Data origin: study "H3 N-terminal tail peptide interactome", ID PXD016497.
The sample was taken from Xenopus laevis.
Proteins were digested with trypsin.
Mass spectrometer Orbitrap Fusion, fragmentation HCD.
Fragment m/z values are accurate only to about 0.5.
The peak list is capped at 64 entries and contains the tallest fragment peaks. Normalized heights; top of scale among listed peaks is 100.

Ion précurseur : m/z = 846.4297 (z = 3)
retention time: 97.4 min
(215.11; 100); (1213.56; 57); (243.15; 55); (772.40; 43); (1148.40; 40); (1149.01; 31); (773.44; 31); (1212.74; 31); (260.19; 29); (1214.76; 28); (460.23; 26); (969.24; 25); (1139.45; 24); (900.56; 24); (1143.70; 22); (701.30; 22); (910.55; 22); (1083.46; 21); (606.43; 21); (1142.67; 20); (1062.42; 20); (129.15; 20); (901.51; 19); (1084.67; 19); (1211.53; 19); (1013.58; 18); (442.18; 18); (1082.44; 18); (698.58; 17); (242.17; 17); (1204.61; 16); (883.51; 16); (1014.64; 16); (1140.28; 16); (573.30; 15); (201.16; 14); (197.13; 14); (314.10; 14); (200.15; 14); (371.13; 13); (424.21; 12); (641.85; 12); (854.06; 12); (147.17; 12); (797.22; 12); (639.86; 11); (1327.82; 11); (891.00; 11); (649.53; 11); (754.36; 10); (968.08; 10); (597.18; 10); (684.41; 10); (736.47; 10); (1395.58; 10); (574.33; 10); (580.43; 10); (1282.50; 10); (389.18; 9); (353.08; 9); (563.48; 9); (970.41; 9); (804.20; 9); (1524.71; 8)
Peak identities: 129.15 (y1-H2O), 147.17 (y1), 215.11 (a2), 242.17 (y2-H2O), 243.15 (b2), 260.19 (y2), 389.18 (y3), 460.23 (y4), 573.30 (y5), 606.43 (b11++), 684.41 (y6-NH3), 698.58 (b13++), 701.30 (y6 or b7-NH3), 772.40 (y7), 854.06 (y15++), 883.51 (b16++ or y8-NH3), 900.56 (y8), 968.08 (y17++), 1013.58 (y9), 1062.42 (y19++), 1083.46 (b10), 1142.67 (y10), 1148.40 (y21++), 1211.53 (b11), 1212.74 (y22++), 1213.56 (y11), 1395.58 (b13), 1524.71 (b14)
Top candidate: LEGDSTDLHDQIAELQAQIAELK
Certainty: very strong, 99%
Competing matches: -
PTMs: none; Theoretical neutral mass: 2536.2657 Da; Precursor error: +0.6 ppm; Backbone bonds with an ion: 17 of 22; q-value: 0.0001